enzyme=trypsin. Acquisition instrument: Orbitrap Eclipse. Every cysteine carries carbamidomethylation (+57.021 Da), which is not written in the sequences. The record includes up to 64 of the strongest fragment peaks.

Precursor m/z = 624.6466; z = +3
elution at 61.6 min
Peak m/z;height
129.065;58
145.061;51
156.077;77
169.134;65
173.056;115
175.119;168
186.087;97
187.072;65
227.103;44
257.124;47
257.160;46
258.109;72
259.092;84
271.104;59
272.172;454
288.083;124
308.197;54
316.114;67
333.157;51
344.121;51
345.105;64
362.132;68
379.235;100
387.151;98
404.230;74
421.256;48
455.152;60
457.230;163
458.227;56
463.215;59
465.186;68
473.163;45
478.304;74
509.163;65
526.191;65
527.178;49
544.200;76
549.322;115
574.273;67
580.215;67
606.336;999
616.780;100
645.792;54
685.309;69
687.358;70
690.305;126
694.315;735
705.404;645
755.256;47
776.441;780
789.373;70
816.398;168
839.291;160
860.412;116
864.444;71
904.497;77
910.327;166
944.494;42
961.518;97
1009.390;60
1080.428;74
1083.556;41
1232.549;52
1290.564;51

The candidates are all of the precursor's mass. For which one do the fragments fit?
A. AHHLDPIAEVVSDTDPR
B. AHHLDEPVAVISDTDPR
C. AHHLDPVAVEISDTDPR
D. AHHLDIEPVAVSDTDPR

Final answer: D, AHHLDIEPVAVSDTDPR.

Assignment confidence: 99%
Marked peaks: 175.119: y(1)+ | 272.172: y(2)+ | 457.230: b(8)++ | 574.273: b(5)+ | 687.358: b(6)+ | 690.305: y(6)+ | 789.373: y(7)+ | 816.398: b(7)+ | 860.412: y(8)+ | 1083.556: b(10)+
Probably co-isolated: AGEEVPPLAVAGSDDGHDH (3+, m/z 624.95): 129.065: b(2)+ | 156.077: y(1)+ | 258.109: b(3)+ | 271.104: y(2)+ | 387.151: b(4)+ | 465.186: y(4)+ | 839.291: y(8)+ | 864.444: b(9)+ | 910.327: y(9)+ | 1009.390: y(10)+ | 1080.428: y(11)+ | 1290.564: y(13)+